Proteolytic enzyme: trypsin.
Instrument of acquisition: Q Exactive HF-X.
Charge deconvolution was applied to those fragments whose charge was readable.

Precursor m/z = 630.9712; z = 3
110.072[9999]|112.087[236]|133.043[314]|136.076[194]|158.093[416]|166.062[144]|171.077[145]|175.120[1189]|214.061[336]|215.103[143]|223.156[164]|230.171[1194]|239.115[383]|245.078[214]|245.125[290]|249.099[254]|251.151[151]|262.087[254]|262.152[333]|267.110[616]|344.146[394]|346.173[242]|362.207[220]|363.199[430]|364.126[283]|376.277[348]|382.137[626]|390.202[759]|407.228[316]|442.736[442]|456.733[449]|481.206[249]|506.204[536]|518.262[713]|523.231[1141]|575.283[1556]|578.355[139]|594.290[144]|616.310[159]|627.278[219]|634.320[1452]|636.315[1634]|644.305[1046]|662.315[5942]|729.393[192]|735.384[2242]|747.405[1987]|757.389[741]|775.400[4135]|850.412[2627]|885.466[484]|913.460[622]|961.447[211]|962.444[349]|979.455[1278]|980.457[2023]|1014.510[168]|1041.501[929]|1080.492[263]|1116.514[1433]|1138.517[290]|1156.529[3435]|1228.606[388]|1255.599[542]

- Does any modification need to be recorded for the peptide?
  The answer is yes: a TMT 6/10/11-plex tag on the N-terminus, carbamidomethylation on C1 and carbamidomethylation on C11.

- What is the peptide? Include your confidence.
  * [+229.1629]-C[+57.0215]QGSLHEDVIC[+57.0215]TSR | 0.99

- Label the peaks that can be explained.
  H immonium 110.072 | R-NH3 immonium 112.087 | C(cam) immonium 133.043 | y1-NH3 158.093 | y1 175.120 | int. DV 215.103 | int. LH-CO 223.156 | whole tag 230.171 | int. HE-CO 239.115 | int. ED 245.078 | y2-NH3 245.125 | int. HE-H2O 249.099 | int. LH 251.151 | int. C[+57.0215]T 262.087 | y2 262.152 | int. HE 267.110 | int. EDV 344.146 | y3-NH3 346.173 | a1 362.207 | y3 363.199 | int. HED-H2O 364.126 | int. HED 382.137 | b1 390.202 | b6++ 456.733 | int. HEDV 481.206 | y4-NH3 506.204 | b2 518.262 | y4 523.231 | b3 575.283 | a4 634.320 | y5 636.315 | b4-H2O 644.305 | b4 662.315 | y6 735.384 | a5 747.405 | b5-H2O 757.389 | b5 775.400 | y7 850.412 | y8-H2O 961.447 | y8 979.455 | b7 1041.501 | y9 1116.514 | b8-H2O 1138.517 | b8 1156.529 | b9 1255.599

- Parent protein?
  DNA polymerase delta catalytic subunit (POLD1, P28340), residues 1061 to 1074.

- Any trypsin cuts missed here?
  No missed cleavages.